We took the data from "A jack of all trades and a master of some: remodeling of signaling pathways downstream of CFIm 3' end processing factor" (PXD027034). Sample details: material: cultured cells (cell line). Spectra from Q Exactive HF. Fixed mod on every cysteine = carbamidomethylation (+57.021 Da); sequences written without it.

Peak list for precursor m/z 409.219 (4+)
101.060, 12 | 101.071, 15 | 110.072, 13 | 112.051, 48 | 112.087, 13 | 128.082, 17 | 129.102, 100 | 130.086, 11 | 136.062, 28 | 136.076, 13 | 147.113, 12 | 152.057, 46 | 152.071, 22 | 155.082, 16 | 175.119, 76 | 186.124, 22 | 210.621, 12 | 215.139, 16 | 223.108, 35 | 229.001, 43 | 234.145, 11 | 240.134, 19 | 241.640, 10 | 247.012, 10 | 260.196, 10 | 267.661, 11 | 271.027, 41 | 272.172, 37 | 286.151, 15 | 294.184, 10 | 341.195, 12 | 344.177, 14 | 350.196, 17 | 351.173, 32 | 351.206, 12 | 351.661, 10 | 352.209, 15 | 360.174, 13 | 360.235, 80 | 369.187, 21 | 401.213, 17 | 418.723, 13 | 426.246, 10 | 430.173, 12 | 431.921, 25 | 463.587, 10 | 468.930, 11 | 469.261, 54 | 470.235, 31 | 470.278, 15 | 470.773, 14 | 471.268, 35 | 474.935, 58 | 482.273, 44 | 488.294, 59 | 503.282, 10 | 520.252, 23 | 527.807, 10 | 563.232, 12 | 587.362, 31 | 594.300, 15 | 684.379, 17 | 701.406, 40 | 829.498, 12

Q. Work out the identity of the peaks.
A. 360.235 = y3, 175.119 = y1, 488.294 = y4, 482.273 = b4-H3PO4, 701.406 = y6, 471.268 = y4-NH3, 587.362 = y5, 684.379 = y6-NH3, 215.139 = a2, 352.209 = y9+++, 470.278 = y4-H2O, 101.071 = imm. Q, 470.773 = y8-NH3++, 112.087 = imm. R-NH3, 563.232 = internal RT(ph)PQ, 351.206 = y6++, 829.498 = y7, 241.640 = b4-H3PO4++, 527.807 = y9++, 294.184 = y5++

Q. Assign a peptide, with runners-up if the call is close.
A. LERT(ph)PQKNVQGKR
Assignment confidence: confident